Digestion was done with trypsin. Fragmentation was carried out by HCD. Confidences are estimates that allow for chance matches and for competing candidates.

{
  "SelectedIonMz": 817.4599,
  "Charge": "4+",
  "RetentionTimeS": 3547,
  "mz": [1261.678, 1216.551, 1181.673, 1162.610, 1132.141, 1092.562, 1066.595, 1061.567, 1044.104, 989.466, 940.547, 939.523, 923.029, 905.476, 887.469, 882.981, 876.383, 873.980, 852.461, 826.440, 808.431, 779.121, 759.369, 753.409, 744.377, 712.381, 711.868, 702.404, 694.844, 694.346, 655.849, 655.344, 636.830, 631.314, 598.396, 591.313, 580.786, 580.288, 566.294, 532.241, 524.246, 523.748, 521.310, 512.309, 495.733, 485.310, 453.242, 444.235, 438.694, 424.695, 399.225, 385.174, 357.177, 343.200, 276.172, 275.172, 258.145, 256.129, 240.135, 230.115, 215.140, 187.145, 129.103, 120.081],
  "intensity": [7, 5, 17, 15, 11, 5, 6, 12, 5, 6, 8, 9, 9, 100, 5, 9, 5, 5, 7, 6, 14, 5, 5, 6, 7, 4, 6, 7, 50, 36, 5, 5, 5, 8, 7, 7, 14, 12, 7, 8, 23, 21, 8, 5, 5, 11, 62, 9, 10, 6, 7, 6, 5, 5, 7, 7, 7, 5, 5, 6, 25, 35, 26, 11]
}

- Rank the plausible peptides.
  TLFKGKDYLDQLTQILKVTGVPGTEFVQK - 99%

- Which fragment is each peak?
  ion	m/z
y2	275.172
y4	521.310
y8	905.476
y8^2+	453.242
y10	1061.567
y11	1162.610
y12	1261.678
y17^2+	923.029
b2	215.140
b9	1066.595
b10^2+	591.313
b11^2+	655.344
b14^2+	826.440
b15^2+	882.981
b16^2+	939.523
b18^3+	702.404
b20^2+	1132.141
b21^2+	1181.673
y1-H2O	129.103
y2-NH3	258.145
y8-H2O	887.469
y8-H2O^2+	444.235
b13-H2O^2+	753.409
b15-H2O^2+	873.980
b18-H2O^2+	1044.104
a2	187.145
int. TQ	230.115
int. PGT	256.129
int. FK	276.172
int. QLT	343.200
int. LDQ	357.177
int. PGTE	385.174
int. PGTEF	532.241
int. PGTEFV	631.314
immonium F	120.081
b11^2+ iso1	655.849

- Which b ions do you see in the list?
  b2, b9, b10, b11, b14, b15, b16, b18, b20 and b21.

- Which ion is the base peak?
  The peak at m/z 905.476 is y8: the last 8 residues (PGTEFVQK), charge 1+.

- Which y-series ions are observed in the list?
  y2, y4, y8, y10, y11, y12 and y17.

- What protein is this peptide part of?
  Mitogen-activated protein kinase 13 (MAPK13, O15264), residues 221 to 249.